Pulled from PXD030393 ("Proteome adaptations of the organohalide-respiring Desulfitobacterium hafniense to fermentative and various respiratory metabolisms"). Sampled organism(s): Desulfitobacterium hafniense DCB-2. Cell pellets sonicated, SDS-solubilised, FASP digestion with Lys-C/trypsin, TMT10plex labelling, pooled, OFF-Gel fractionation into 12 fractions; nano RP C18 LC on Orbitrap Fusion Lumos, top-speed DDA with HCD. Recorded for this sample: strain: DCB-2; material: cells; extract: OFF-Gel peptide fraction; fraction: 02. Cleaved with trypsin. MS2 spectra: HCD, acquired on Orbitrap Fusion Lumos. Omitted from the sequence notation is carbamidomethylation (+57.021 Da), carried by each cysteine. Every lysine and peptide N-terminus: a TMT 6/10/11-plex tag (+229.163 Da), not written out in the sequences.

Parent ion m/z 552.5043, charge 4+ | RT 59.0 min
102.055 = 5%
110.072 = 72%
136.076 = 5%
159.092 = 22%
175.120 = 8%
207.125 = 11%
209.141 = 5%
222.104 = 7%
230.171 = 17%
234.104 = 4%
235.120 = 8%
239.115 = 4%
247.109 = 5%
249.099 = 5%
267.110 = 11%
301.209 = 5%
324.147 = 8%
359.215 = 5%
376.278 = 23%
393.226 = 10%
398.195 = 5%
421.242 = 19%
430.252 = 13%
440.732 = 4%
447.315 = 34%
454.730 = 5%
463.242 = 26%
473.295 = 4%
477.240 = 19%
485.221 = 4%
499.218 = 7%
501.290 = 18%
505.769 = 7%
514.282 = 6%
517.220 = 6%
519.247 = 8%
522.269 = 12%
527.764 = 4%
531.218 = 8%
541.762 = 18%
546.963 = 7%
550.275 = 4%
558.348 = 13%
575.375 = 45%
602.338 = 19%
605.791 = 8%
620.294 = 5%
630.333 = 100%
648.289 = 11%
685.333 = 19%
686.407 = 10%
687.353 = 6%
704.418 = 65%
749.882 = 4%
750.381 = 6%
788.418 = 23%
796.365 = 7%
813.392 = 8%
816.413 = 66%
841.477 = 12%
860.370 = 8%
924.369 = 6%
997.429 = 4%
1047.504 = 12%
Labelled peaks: 175.120 -> y(1) +R; 393.226 -> y(3) +FA; 522.269 -> y(4) +E; 685.333 -> y(5) +Y; 813.392 -> y(6) +Q; 1047.504 -> y(8) +PH; 359.215 -> b(1) +E; 519.247 -> b(2) +C; 648.289 -> b(3) +E; 924.369 -> b(5) +M[Oxidation]E; 531.218 -> b(6)++ +H; 796.365 -> y(6)-NH3; 398.195 -> y(6)-H2O++; 860.370 -> b(5)-CH4SO; 997.429 -> b(6)-CH4SO; 620.294 -> a(3); 102.055 -> imm(E); 110.072 -> imm(H); 136.076 -> imm(Y); 230.171 -> cleaved tag
Proposed sequence: ECEM[Oxidation]EHVPHQYEFAR, probability 99%
PTMs: oxidation on M4
Molecular formula: C92[13C]4H140N25[15N]O30S2
Calculated monoisotopic mass: 2205.9775 Da
Explained intensity: 25%
Species: Desulfitobacterium hafniense